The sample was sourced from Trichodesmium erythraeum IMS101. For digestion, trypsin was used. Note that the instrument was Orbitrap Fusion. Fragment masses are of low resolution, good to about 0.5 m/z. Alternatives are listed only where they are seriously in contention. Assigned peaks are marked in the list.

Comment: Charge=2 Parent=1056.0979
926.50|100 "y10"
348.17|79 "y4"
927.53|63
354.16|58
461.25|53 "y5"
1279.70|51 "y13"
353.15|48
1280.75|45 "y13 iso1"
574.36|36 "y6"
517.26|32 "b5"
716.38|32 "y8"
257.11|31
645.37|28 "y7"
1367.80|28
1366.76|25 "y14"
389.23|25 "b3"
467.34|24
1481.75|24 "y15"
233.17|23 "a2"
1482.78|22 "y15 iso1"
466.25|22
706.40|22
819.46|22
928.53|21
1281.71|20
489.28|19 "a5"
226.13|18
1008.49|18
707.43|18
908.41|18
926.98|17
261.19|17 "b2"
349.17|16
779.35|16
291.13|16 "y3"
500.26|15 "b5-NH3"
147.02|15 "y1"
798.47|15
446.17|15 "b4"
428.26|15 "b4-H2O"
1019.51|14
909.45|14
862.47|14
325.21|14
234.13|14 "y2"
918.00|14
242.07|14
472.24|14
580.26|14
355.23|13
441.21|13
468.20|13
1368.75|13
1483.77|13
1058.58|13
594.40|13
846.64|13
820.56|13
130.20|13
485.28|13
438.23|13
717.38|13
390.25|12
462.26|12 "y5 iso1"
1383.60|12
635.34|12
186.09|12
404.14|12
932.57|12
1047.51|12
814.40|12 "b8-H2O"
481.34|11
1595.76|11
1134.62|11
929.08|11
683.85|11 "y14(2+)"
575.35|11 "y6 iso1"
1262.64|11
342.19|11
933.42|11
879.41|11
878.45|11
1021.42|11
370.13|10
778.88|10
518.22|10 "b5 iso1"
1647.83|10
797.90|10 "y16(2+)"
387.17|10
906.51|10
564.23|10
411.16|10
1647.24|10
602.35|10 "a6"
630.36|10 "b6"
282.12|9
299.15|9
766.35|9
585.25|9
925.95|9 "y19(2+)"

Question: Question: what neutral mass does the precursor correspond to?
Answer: First m/z − 1.00728, then × 2: 2110.181 Da.

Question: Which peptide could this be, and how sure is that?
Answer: FLQGAIDSPQKPLAAIIGGSK
ID confidence: 99%

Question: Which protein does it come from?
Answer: Phosphoglycerate kinase (pgk, Q10Z46), residues 181 to 201.

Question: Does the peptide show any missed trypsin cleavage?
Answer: There are none.